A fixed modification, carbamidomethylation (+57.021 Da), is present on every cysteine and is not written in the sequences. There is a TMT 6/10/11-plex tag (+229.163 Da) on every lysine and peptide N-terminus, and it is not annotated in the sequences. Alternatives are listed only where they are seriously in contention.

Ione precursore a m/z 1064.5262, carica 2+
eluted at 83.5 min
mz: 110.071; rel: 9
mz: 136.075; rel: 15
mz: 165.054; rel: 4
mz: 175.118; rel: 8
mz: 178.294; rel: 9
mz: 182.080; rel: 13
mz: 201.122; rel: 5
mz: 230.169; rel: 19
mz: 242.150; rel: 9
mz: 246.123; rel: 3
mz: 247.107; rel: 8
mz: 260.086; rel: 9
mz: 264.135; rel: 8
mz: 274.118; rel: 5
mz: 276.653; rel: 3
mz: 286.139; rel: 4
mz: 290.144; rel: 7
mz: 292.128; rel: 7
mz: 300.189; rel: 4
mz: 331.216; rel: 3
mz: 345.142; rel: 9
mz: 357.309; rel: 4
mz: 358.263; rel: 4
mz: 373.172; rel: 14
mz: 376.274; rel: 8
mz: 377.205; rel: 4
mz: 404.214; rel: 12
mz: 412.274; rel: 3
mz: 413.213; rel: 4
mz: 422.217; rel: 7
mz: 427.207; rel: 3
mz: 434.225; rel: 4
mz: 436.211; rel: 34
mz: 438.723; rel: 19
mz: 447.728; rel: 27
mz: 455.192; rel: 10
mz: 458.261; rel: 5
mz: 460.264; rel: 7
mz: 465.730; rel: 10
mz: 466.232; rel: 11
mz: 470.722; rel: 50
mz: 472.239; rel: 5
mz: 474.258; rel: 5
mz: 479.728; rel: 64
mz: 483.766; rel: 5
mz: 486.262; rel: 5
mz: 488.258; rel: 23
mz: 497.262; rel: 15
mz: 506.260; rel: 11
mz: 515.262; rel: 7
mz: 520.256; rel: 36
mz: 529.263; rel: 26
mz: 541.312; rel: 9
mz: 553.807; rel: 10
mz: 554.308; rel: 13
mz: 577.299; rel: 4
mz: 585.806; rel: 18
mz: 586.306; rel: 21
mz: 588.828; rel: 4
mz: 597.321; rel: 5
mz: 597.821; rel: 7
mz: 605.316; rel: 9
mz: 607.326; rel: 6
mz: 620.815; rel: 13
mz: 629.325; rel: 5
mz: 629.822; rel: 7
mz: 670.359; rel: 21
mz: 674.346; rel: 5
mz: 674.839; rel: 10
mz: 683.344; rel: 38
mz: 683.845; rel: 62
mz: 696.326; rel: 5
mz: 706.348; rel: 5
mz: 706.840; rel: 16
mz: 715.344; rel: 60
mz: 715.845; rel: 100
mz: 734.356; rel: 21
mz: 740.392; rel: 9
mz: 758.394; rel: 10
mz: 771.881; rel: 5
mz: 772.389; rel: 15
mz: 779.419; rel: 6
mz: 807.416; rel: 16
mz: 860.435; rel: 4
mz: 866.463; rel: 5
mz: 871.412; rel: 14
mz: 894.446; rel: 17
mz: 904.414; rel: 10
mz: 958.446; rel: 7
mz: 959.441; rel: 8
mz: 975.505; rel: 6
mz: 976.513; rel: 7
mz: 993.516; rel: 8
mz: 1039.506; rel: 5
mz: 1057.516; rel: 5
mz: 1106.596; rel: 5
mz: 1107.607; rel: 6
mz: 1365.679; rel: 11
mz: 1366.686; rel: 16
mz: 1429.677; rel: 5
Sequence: M[+15.9949]VEEHSVLSGDILQYY
Estimated confidence: 0.99
Modifications: oxidation on M1
Elemental formula: C92[13C]4H147N20[15N]O31S
Calculated mass: 2127.0397 Da
Intensity explained: 38%
Backbone bonds with an ion: 12 of 15
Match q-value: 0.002
Protein: Protein tweety homolog 3 (Ttyh3, Q6P5F7)
Taxon: Mus musculus
Order not fixed by the main ion series: V2-E3, G10-D11, L13-Q14
Peak assignments:
- 715.845: b_11++ 13C
- 715.344: b_11++
- 734.356: b_4+
- 586.306: b_8++ 13C
- 670.359: b_4-CH4SO+
- 230.169: whole tag
- 585.806: b_8++
- 894.446: b_6-CH4SO+
- 1366.686: b_11-CH4SO+ 13C
- 807.416: b_5-CH4SO+
- 136.075: Imm-Y
- 871.412: b_5+
- 182.080: y_1+
- 1365.679: b_11-CH4SO+
- 455.192: y_3-H2O+
- 605.316: b_3+
- 345.142: y_2+
- 541.312: b_3-CH4SO+
- 110.071: Imm-H
- 959.441: b_6+ 13C
- 993.516: b_7-CH4SO+
- 958.446: b_6+
- 629.822: b_9++ 13C
- 1107.607: b_8-CH4SO+ 13C
- 1429.677: b_11+
- 458.261: b_2-H2O+
- 1039.506: b_7-H2O+
- 1057.516: b_7+
- 629.325: b_9++
- 771.881: b_12++
- 706.348: b_11-H2O++
- 1106.596: b_8-CH4SO+
- 377.205: b_1+
- 412.274: b_2-CH4SO+

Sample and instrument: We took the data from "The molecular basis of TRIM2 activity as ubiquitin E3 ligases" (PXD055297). Species in the dataset: Homo sapiens and Mus musculus. Recorded for this sample: method: TMT isobaric labelling, high pH reversed-phase fractionation, nanoLC-MS/MS DDA; fraction: fraction 10. Cleavage enzyme: trypsin. The data were collected using HCD fragmentation.